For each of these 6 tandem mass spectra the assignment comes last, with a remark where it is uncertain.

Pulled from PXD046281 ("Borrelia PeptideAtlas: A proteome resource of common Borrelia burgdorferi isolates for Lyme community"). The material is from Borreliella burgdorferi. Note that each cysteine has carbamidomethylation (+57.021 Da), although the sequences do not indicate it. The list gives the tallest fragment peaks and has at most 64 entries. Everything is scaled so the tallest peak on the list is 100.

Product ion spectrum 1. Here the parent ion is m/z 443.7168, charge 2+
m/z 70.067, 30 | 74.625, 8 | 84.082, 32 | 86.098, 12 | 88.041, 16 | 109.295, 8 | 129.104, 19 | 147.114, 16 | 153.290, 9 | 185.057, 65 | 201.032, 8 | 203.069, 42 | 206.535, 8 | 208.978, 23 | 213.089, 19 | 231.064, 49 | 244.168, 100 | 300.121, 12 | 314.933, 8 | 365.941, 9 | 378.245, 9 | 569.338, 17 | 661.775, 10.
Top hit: DN(deam)SDPIPK - 98%
PTMs: deamidation on N2
Precursor mass error: +12.5 ppm
Cleavages seen: 4 of 7
Peak annotations:
70.067 imm P
84.082 imm K-NH3
86.098 imm L/I
88.041 a1
129.104 y1-H2O
147.114 y1
203.069 a2
213.089 DP internal
231.064 b2
244.168 y2
300.121 SDP internal
569.338 y5

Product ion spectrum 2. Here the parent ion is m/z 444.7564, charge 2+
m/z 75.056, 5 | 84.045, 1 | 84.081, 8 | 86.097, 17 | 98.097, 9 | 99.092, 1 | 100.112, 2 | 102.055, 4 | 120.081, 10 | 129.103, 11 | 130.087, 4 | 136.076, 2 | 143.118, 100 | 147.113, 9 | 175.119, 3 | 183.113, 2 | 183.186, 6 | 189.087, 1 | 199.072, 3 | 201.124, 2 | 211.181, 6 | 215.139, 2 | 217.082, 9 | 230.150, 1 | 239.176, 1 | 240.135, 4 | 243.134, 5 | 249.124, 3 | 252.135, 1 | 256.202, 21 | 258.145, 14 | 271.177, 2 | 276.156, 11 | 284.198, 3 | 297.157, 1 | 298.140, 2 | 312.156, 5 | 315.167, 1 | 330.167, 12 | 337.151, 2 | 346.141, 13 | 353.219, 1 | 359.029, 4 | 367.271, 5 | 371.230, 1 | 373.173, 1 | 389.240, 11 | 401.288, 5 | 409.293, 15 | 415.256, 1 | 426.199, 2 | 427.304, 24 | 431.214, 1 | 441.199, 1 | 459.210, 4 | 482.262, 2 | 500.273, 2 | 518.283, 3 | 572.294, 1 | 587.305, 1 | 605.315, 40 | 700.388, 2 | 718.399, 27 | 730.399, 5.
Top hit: (ac)-KLSIEEK - 85%; alternatively (ac)-KLSEIEK - 10%
The peaks leave doubt about the order of one residue pair.
PTMs: acetylation on the N-terminus
Precursor mass error: +2.1 ppm
Cleavages seen: 5 of 6
Peak annotations, assuming the first:
84.045 imm E-H2O
84.081 imm K-NH3
86.097 imm L/I
102.055 imm E
129.103 y1-H2O
130.087 y1-NH3
143.118 a1
147.113 y1
183.113 LS-H2O internal
201.124 LS internal
215.139 IE-CO internal
243.134 IE internal
256.202 a2
258.145 y2-H2O
276.156 y2
284.198 b2
312.156 SIE-H2O internal
330.167 SIE internal
353.219 b3-H2O
371.230 b3
459.210 SIEE internal
500.273 y4-H2O
518.283 y4
587.305 y5-H2O
605.315 y5
700.388 y6-H2O
718.399 y6

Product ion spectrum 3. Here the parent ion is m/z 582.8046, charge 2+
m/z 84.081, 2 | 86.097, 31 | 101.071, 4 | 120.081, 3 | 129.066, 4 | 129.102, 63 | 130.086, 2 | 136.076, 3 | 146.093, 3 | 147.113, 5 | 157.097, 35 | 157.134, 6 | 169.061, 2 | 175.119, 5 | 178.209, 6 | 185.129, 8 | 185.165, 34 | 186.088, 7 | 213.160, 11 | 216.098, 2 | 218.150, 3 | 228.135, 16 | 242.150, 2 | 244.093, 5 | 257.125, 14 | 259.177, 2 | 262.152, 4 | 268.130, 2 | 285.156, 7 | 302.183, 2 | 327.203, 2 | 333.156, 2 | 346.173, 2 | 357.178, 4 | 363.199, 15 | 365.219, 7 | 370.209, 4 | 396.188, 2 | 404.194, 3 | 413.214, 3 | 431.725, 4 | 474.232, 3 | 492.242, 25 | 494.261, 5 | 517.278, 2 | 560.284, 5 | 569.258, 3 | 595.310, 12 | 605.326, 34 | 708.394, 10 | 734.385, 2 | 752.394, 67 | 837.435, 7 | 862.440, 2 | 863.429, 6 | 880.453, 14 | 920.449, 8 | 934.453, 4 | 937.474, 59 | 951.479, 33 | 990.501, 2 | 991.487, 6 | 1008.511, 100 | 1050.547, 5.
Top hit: (ac)-IAGQFLETSR as its M+1 isotope - 90%
PTMs: acetylation on the N-terminus
Cleavages seen: 9 of 9
Peak annotations:
86.097 imm L/I
101.071 imm Q
120.081 imm F
129.066 AG internal
175.119 y1
186.088 GQ internal
257.125 AGQ internal
262.152 y2
333.156 GQF internal
346.173 y3-NH3
363.199 y3
404.194 AGQF internal
431.725 y7-H2O^2
474.232 y4-H2O
492.242 y4
605.326 y5
734.385 y6-H2O
752.394 y6
862.440 y7-H2O
863.429 y7-NH3
880.453 y7
920.449 y8-NH3
937.474 y8
990.501 y9-H2O
991.487 y9-NH3
1008.511 y9

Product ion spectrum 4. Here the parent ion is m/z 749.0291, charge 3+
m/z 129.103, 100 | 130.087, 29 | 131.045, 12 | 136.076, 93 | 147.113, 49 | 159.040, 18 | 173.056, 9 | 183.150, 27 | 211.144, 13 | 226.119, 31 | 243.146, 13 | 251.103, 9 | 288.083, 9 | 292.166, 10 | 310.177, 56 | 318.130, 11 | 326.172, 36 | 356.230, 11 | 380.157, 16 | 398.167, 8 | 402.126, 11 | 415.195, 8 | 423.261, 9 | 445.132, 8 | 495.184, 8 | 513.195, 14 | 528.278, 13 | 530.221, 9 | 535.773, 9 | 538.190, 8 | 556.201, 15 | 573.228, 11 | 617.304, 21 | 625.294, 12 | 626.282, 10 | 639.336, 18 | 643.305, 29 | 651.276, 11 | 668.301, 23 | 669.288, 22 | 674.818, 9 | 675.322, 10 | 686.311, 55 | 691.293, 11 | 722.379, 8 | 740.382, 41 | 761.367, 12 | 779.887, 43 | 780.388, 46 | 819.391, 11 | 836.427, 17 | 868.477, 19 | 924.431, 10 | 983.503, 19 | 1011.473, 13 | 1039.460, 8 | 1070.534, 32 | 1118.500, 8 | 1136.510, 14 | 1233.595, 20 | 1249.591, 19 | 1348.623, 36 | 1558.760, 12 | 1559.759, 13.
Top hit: none found

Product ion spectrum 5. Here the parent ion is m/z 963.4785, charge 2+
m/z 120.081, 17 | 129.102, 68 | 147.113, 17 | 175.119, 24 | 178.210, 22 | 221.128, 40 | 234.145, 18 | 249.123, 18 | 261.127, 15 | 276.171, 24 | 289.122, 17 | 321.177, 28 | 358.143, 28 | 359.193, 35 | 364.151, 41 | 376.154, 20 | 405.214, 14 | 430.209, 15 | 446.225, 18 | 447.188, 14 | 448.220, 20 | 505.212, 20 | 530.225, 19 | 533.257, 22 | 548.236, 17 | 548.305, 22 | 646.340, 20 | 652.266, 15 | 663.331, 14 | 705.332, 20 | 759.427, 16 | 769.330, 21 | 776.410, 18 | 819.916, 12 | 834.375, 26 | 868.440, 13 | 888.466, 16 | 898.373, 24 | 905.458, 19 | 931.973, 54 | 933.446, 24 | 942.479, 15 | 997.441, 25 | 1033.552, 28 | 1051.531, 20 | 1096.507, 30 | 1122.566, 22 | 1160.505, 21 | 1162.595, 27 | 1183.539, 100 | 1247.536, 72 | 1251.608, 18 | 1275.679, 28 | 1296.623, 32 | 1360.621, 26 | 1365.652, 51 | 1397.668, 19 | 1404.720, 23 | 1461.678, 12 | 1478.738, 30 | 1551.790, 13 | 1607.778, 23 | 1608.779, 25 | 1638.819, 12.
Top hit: (ac)-FKEINEAYEILSSPDK as its M+1 isotope - 99%
PTMs: acetylation on the N-terminus
Cleavages seen: 14 of 15
Peak annotations:
120.081 imm F
129.102 y1-H2O
147.113 y1
359.193 y3
364.151 EAY internal
446.225 y4
533.257 y5
646.340 y6
759.427 y7
868.440 y15^2
888.466 y8
1051.531 y9
1122.566 y10
1251.608 y11
1365.652 y12
1478.738 y13
1607.778 y14
1608.779 y14+i

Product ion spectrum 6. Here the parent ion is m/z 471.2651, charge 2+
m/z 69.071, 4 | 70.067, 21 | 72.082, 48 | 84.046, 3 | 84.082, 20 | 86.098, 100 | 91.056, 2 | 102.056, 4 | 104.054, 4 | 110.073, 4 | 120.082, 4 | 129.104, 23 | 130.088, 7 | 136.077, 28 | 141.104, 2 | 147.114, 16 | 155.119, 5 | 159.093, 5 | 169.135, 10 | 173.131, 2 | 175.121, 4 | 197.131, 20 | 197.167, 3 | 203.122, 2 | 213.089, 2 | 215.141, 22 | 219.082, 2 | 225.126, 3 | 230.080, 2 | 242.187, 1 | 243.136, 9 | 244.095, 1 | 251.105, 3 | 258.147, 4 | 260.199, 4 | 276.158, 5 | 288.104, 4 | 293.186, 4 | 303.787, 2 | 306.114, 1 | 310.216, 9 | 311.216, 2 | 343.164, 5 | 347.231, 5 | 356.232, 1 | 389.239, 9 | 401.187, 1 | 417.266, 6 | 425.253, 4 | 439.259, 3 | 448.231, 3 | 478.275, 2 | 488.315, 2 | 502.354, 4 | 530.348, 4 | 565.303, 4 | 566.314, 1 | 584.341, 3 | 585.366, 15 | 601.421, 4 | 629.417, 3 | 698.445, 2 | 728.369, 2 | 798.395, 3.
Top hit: (ac)-NSIPIN(deam)LK - 99%
PTMs: acetylation on the N-terminus and deamidation on N6
Precursor mass error: -7.7 ppm
Cleavages seen: 5 of 7
Peak annotations:
70.067 imm P
84.082 imm K-NH3
86.098 imm L/I
129.104 y1-H2O
130.088 y1-NH3
147.114 y1
242.187 y2-H2O
244.095 b2
260.199 y2
293.186 y5^2
439.259 IPIN(deam) internal
488.315 y4
585.366 y5
698.445 y6